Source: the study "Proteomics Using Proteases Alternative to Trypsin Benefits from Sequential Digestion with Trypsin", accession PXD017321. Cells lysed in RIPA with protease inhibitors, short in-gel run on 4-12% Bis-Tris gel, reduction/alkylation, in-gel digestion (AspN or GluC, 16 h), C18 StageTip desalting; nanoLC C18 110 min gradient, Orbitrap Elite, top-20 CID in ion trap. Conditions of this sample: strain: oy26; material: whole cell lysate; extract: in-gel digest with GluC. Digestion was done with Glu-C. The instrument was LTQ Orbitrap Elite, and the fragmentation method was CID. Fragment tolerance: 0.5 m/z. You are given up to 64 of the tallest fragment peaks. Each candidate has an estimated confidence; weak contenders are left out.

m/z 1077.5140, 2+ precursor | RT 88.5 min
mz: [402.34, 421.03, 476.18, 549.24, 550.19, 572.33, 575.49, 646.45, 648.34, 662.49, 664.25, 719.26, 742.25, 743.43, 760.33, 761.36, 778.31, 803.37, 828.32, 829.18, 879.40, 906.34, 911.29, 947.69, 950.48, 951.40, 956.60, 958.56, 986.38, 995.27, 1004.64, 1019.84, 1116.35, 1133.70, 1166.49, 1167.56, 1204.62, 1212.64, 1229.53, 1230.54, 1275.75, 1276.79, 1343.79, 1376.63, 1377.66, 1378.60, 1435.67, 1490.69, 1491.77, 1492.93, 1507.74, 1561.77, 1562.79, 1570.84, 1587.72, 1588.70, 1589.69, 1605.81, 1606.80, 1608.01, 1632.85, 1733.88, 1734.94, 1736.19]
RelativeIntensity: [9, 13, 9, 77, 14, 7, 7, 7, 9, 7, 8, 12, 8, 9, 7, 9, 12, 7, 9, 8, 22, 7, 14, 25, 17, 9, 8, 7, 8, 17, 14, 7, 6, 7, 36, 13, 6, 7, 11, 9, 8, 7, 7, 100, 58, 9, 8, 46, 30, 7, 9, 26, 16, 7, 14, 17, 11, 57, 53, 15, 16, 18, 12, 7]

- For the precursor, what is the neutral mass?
  First m/z − 1.00728, then × 2: 2153.013 Da.

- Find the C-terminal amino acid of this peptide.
  E (glutamate).

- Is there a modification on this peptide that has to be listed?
  Yes. To be listed: carbamidomethylation on C14 and carbamidomethylation on C18.

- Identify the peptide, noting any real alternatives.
  AYVSTAANPITDAC[+57.0215]AVKC[+57.0215]IE
Confidence: 0.99

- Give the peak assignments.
  y3 or b4	421.03
y4	549.24
y4 M+1	550.19
b7-H2O	646.45
y5	648.34
b7	664.25
y6	719.26
b8-H2O	760.33
b8-NH3	761.36
b8	778.31
y7	879.40
b18++	947.69
y8	950.48
y8 M+1	951.40
y10	1166.49
y10 M+1	1167.56
b12	1204.62
b13	1275.75
b13 M+1	1276.79
y12	1376.63
y12 M+1	1377.66
b14	1435.67
y13	1490.69
y13 M+1	1491.77
y14	1561.77
y14 M+1	1562.79
b16-H2O	1587.72
b16-NH3	1588.70
b16-NH3 M+1	1589.69
b16	1605.81
b16 M+1	1606.80
y15	1632.85
b17 or y16	1733.88

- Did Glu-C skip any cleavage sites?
  Zero missed sites.

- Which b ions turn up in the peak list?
  b7, b8, b12, b13, b14, b16 and b18.